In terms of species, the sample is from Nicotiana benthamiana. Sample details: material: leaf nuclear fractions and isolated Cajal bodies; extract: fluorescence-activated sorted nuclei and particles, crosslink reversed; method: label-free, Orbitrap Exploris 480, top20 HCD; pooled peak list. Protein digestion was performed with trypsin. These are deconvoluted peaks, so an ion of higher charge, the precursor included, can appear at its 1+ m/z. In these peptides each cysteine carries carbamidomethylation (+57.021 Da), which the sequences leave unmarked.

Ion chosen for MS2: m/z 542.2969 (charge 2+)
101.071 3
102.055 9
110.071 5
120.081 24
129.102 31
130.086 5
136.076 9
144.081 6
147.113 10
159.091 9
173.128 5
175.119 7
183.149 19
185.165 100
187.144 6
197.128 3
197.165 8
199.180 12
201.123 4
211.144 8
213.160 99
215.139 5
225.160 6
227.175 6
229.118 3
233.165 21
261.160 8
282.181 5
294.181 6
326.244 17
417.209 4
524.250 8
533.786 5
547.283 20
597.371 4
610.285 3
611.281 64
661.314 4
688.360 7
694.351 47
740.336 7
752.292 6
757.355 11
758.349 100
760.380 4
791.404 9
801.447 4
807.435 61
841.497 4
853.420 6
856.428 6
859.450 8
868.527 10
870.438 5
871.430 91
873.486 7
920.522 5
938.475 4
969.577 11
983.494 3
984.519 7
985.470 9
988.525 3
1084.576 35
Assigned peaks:
a2: 185.17
y6: 758.35
b2: 213.16
y7: 871.43
y5: 611.28
y7-64: 807.44
y6-64: 694.35
immonium F: 120.08
internal-LF-28: 233.17
y5-64: 547.28
b3: 326.24
internal-LL-28: 199.18
internal-LF: 261.16
y4: 524.25
y1: 175.12
y8: 984.52
y6-18: 740.34
y7-18: 853.42
internal-LL: 227.18
parent-17^2+: 533.79
y8-64: 920.52
Top hit: VLLFSTM[Oxidation]TR, 99%
Modified residues: oxidation on M7 | Explained intensity: 69% | Bond coverage: 6 of 8 | Measured neutral mass: 1082.579 Da